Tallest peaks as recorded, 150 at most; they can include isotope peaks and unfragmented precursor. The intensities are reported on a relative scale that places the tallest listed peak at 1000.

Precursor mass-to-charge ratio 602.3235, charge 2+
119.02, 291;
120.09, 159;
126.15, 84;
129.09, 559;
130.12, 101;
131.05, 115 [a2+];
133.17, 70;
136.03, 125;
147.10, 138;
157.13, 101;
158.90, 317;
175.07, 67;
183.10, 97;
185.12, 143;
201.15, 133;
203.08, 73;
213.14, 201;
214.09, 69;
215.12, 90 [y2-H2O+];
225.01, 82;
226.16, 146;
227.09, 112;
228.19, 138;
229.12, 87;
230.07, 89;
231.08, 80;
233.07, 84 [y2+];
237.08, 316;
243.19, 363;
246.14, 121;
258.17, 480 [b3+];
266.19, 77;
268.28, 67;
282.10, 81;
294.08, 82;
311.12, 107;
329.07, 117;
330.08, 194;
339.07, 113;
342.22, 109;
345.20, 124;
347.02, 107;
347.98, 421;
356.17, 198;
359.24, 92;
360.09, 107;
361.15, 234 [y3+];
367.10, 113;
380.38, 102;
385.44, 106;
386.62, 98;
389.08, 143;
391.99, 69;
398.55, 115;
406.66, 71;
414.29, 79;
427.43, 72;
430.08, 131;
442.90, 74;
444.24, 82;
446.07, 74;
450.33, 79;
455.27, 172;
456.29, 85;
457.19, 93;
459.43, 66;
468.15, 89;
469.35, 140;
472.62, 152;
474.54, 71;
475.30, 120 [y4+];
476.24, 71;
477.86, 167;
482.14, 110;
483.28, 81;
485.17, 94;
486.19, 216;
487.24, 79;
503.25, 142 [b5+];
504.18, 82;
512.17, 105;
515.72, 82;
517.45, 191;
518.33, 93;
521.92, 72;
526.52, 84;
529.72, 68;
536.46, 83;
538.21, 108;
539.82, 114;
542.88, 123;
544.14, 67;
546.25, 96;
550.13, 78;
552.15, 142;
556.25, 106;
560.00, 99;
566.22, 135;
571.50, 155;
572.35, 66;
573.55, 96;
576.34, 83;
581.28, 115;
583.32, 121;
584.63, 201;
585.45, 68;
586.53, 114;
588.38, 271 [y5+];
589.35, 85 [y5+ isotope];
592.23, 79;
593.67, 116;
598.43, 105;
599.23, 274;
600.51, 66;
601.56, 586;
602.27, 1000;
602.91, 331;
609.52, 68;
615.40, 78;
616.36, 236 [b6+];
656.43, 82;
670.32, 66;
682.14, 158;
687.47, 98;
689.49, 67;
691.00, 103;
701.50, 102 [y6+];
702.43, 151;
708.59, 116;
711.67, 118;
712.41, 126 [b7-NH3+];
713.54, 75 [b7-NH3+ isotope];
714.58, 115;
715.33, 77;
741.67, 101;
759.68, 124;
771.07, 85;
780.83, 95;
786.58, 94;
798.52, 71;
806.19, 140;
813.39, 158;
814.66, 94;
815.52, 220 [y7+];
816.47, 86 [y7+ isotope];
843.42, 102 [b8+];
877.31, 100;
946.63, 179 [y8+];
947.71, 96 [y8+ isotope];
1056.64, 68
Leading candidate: SAVMNIINKVD
Confidence: near certain, 99%
Alternatives: none
PTMs: none
Mass error: -0.4 ppm
Share of listed intensity explained: 14%
Bonds covered: 7 of 10
Species: Ruminiclostridium cellulolyticum
Termini: one end was not made by the enzyme

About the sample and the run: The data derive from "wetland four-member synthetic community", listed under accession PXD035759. Conditions of this sample: organism: Ruminiclostridium cellulolyticum + Desulfovibrio vulgaris + Methanospirillum hungatei + Methanosaeta concilii; strain: H10 + Hildenborough + JF-1 + GP6; material: cells (quad-culture cell pellet); medium: modified VM medium with 10 g/L cellulose. Proteins were digested with trypsin. Instrument and fragmentation method: LTQ Orbitrap Elite, HCD. The fragment scans are low resolution (about ±0.5 m/z).